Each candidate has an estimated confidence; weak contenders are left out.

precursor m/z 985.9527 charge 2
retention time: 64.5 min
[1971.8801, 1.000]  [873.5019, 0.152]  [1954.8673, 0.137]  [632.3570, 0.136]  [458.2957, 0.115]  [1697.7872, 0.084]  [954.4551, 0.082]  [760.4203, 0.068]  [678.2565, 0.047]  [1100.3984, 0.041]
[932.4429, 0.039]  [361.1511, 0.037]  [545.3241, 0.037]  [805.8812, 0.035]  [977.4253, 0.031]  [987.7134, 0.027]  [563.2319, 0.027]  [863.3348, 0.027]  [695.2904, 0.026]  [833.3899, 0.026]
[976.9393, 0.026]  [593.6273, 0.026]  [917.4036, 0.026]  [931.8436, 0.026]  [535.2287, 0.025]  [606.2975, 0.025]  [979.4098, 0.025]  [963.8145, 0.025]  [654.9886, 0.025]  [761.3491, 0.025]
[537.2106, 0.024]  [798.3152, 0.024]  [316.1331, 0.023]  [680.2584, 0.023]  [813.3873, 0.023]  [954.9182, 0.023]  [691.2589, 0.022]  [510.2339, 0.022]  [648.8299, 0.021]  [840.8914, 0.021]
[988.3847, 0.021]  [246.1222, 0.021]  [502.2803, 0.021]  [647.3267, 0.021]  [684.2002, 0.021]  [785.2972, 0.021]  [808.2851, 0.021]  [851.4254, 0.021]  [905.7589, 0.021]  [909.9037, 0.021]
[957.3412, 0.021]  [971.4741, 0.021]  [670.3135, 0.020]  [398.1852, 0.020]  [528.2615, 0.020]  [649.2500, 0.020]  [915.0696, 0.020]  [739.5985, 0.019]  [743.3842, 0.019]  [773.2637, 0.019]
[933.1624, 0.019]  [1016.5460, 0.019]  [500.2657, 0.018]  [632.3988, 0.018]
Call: C[Carbamidomethyl]ISMADC[Carbamidomethyl]M[Oxidation]ILQSSPTIK
Estimated confidence: confident, 99%
Chemical formula: C80H139N21O28S4
Monoisotopic mass: 1969.8981 Da
Precursor mass error: -3.7 ppm
Matched intensity: 28%
Bond coverage: 9 of 16
Observed mass: 1969.891 Da
Fragment ions:
- 873.5019: y_8
- 632.3570: y_6
- 458.2957: y_4
- 1697.7872: y_15
- 760.4203: y_7
- 678.2565: b_6
- 361.1511: b_3
- 545.3241: y_5
- 805.8812: y_14^2+
- 977.4253: p-NH3^2+
- 563.2319: b_5
- 976.9393: p-H2O^2+
- 840.8914: y_15-NH3^2+
- 246.1222: a_2
- 647.3267: y_11^2+
- 743.3842: y_7-NH3

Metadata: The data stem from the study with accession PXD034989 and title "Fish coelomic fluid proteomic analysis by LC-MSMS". The proteins had been digested by trypsin. Instrument of acquisition: timsTOF Pro.